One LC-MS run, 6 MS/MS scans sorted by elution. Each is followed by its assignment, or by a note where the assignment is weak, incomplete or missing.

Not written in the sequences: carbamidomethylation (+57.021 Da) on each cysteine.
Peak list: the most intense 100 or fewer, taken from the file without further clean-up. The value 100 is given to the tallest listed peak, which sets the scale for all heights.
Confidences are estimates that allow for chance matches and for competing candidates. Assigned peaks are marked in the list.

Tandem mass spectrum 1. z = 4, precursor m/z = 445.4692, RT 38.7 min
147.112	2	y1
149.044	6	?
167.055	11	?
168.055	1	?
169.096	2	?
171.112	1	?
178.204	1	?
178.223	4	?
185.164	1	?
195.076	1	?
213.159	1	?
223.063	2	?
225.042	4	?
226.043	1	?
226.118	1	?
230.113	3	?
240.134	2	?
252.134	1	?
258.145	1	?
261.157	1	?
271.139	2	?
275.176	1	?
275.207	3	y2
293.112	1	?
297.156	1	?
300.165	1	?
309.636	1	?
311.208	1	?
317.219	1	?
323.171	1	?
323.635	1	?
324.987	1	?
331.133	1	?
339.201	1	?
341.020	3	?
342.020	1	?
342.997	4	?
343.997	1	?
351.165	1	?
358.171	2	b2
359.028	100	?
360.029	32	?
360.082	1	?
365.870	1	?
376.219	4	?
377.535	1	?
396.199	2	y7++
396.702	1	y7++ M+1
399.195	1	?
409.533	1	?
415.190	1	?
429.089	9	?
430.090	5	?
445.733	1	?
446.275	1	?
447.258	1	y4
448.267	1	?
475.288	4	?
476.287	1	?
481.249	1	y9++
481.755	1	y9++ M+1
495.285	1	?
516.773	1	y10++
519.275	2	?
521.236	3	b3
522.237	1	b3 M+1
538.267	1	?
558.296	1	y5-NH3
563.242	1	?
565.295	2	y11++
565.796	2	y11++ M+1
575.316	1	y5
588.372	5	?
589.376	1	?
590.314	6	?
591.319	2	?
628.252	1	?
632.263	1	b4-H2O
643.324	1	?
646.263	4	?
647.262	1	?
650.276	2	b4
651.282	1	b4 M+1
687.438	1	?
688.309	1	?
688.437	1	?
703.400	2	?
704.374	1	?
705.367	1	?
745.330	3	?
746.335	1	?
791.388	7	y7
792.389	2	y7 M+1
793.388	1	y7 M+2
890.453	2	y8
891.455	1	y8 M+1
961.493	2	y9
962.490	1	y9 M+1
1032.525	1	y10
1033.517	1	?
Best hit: DK[GG]YEPAAVSEQGDKK 99%
Precursor neutral mass: 1777.848 Da | Order taken from the database: D1-K2, S9-E10, G12-D13

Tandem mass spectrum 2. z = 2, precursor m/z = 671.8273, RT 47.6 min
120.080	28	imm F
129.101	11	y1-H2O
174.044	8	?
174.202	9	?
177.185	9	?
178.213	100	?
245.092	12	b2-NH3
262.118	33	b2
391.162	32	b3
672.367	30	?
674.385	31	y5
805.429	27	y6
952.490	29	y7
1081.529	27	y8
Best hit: FNEFMTSK[GG]PK 70%; alternatively FNEFMTSKPK[GG] 20%
The doubt is over which residue is modified.
Precursor neutral mass: 1341.640 Da

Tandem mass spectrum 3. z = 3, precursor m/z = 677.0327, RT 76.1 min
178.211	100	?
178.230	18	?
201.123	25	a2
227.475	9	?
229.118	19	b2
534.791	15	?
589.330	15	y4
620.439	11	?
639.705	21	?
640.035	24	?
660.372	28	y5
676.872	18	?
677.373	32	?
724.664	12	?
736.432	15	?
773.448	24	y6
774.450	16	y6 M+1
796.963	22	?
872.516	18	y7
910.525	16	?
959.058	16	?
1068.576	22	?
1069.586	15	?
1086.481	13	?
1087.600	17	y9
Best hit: VEEEIQTLSQVLAAK[GG]EK 90%
Precursor neutral mass: 2028.076 Da | Order taken from the database: V1-E2, E3-L8, S9-Q10, A14-K17

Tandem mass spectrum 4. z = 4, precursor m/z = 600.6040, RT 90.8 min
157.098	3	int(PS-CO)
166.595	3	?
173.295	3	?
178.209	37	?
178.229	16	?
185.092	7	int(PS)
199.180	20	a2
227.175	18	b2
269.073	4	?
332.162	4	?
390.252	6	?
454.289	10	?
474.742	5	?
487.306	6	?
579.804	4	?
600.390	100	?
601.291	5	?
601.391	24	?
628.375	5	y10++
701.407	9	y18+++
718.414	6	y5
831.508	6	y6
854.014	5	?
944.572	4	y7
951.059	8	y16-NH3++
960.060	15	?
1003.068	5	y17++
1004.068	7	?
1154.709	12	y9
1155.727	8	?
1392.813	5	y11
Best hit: ILAPSPDSLLHTPLIIK[GG]ELSK 80%; alternatively ILAPSPDSLLHTPLIIKELSK[GG] 10%
The doubt is over which residue is modified.
Precursor neutral mass: 2398.387 Da

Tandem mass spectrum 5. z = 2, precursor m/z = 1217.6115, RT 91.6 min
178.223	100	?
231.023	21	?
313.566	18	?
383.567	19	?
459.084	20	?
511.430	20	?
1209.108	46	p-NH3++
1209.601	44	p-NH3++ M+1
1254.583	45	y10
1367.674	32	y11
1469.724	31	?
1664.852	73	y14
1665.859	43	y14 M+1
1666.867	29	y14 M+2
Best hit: QVEGK[GG]NPVTIFSLATNEMWR 60%; alternatively something unlisted 40%
Precursor neutral mass: 2433.208 Da

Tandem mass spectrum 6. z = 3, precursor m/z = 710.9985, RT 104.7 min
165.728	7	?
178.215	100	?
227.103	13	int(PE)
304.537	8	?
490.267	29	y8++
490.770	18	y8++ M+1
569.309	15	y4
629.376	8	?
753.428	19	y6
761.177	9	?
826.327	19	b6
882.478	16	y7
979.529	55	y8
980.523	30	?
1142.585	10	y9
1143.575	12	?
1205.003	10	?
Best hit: FGCFQWYYPELAFQFK 90%
Precursor neutral mass: 2129.974 Da | Order taken from the database: F1-W6, L11-A12, F13-K16

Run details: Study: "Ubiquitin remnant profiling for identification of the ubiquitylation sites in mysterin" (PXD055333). In terms of species, the sample is from Homo sapiens. Recorded for this sample: strain: HEK293T; material: cells; genotype: mysterin RING finger and RZ finger mutant (H4014N/H4509A) overexpression; extract: K-ε-GG ubiquitin remnant peptide enrichment. The proteins underwent trypsin digestion. Instrument used: Orbitrap Fusion Lumos. Fragmentation used: HCD.